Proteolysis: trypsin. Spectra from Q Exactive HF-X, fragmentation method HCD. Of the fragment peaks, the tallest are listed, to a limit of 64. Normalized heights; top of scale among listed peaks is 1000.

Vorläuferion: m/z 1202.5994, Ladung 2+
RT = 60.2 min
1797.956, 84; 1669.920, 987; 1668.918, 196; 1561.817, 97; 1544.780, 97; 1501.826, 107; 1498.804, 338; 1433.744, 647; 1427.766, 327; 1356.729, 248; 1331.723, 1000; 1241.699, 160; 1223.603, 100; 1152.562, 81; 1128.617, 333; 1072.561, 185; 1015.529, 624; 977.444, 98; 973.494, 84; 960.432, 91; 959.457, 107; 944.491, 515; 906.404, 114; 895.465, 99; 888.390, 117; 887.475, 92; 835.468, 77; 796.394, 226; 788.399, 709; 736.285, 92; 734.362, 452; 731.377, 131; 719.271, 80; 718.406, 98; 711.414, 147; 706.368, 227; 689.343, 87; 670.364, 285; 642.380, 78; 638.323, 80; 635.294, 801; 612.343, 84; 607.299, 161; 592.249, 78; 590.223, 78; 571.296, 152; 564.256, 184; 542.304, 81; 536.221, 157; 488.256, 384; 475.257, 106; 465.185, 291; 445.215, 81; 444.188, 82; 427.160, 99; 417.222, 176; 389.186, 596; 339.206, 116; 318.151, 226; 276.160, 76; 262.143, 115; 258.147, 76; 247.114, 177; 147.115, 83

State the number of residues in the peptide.
25 amino acid residues.

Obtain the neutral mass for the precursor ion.
Evaluating 2 × (m/z − 1.00728) gives 2403.184 Da.

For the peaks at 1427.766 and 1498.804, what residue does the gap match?
The distance between the peaks is 71.038, which fits the residue mass of alanine (A), 71.037.

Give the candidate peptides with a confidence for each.
- GSGNQYEGLAADIIAGVGGAQNVDK | high, 90%

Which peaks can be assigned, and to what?
y1 = 147.115; y2 = 262.143; y4 = 475.257; y7 = 731.377; y8 = 788.399; y9 = 887.475; y10 = 944.491; y11 = 1015.529; y12 = 1128.617; y13 = 1241.699; y14 = 1356.729; y15 = 1427.766; y16 = 1498.804; y18 = 1668.918; y19 = 1797.956; b5 = 444.188; b9 = 906.404; b10 = 977.444; y13-H2O^2 = 612.343; b5-NH3 = 427.160; b6-NH3 = 590.223; b7-NH3 = 719.271; b9-H2O = 888.390
Likely also present: VLSLGSTALQPLAEQVGTSFQEK (2+), giving y2 = 276.160; y5 = 638.323; y7 = 796.394; y8 = 895.465; y10 = 1152.562; y11 = 1223.603; y13 = 1433.744